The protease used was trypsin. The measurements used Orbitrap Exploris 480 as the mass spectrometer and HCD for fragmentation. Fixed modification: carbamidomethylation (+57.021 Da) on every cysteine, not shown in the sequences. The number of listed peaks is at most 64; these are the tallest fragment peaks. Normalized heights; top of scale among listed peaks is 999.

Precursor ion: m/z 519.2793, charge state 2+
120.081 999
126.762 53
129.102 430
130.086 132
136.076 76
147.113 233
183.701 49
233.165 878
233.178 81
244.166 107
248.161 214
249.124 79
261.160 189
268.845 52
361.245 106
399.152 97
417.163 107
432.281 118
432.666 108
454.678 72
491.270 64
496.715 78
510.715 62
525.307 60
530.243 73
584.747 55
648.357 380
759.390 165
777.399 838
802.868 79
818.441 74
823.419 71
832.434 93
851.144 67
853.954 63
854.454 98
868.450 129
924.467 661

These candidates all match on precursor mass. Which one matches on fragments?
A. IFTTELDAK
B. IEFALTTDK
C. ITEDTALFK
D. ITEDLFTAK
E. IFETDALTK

IFETDALTK (E). The matched b and y ions number 4 for A, 3 for B, 3 for C, 3 for D and 8 for E.

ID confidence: near certain
Annotated peaks: 147.11 is y1; 248.16 is y2; 361.25 is y3; 432.28 is y4; 648.36 is y6; 777.40 is y7; 924.47 is y8; 261.16 is b2; 129.10 is y1-H2O; 130.09 is y1-NH3; 759.39 is y7-H2O; 233.17 is a2; 417.16 is int. ETDA; 120.08 is imm F